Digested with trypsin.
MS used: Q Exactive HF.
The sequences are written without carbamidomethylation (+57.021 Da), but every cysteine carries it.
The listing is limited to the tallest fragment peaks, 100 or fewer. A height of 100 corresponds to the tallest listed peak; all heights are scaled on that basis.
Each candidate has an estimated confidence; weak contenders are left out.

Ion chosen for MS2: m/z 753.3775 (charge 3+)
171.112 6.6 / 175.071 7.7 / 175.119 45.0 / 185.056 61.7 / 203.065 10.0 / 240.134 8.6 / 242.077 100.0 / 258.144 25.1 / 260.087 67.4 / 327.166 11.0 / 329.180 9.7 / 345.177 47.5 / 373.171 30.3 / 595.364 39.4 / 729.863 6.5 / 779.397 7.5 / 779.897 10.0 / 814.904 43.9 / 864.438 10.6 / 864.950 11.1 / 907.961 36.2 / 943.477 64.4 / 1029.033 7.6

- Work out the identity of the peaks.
  242.077 -> b3-H2O; 260.087 -> b3; 943.477 -> y17^2; 185.056 -> b2-H2O; 345.177 -> a4; 175.119 -> y1; 814.904 -> y14^2; 595.364 -> y5; 907.961 -> y16^2; 373.171 -> b4; 258.144 -> int(SGI); 864.438 -> y15^2; 203.065 -> b2; 779.897 -> y13^2 isotope; 329.180 -> int(SGIA); 240.134 -> int(SGI-H2O); 175.071 -> a2; 779.397 -> y13^2; 171.112 -> int(GI); 729.863 -> y12^2

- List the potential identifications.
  {"DSGIASVAVYADQDRDALHVR": "99%"}

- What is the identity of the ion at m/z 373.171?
  m/z 373.171 corresponds to b4, i.e. the first 4 residues (DSGI), charge 1+.

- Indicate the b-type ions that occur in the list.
  b2, b3 and b4.

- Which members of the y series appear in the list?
  y1, y5, y12, y13, y14, y15, y16 and y17.